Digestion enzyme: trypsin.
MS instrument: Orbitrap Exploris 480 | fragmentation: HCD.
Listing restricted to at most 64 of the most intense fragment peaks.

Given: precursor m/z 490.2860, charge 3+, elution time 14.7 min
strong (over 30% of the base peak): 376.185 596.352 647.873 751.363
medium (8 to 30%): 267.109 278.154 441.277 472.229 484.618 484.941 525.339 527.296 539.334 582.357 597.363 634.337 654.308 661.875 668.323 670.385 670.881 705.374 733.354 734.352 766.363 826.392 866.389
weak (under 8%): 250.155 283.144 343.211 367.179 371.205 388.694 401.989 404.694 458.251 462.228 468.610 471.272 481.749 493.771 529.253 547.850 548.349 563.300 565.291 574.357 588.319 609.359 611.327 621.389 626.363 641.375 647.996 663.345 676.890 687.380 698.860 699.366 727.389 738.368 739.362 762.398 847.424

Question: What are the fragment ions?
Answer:
y2	278.154
a3	343.211
b3	371.205
b5	527.296
b10^2	539.334
y5	588.319
b11^2	596.352
b6	626.363
b12^2	661.875
y6-NH3	727.389

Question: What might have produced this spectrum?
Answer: VRDGVVVRPVNMK (confident)

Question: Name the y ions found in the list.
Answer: y2 and y5.